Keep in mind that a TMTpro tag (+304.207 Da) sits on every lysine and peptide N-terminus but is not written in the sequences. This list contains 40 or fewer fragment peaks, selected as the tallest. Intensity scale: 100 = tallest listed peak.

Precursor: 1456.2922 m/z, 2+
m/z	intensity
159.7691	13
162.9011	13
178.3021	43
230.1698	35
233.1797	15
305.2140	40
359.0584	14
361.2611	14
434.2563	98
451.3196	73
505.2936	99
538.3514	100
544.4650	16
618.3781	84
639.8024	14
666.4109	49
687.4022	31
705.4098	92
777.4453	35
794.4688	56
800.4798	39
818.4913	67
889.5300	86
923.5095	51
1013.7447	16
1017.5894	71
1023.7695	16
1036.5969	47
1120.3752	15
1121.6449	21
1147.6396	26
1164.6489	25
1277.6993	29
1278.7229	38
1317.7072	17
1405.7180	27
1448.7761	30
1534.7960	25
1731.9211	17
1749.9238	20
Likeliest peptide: EALSLAQMQEQTLQLEQQSK
Confidence: high, 99%
Other candidates: none close
Theoretical neutral mass: 2910.5618 Da; Error: +2.8 ppm; Matched intensity: 72%; Species: Mus musculus
Interpreted peaks: tag ion = 305.2140, b1 = 434.2563, y1 = 451.3196, b2 = 505.2936, y2 = 538.3514, b3 = 618.3781, y3 = 666.4109, b4-H2O = 687.4022, b4 = 705.4098, y4-NH3 = 777.4453, y4 = 794.4688, b5-H2O = 800.4798, b5 = 818.4913, b6 = 889.5300, y5 = 923.5095, b7 = 1017.5894, y6 = 1036.5969, y7 = 1164.6489, b10 = 1405.7180

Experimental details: Derived from Mus musculus. Sample details: strain: C57BL/6J; genotype: wild type; mixed in run: ages 6, 15, 24 and 30 months. The peptides come from proteins digested with trypsin. Instrument = Orbitrap Fusion Lumos.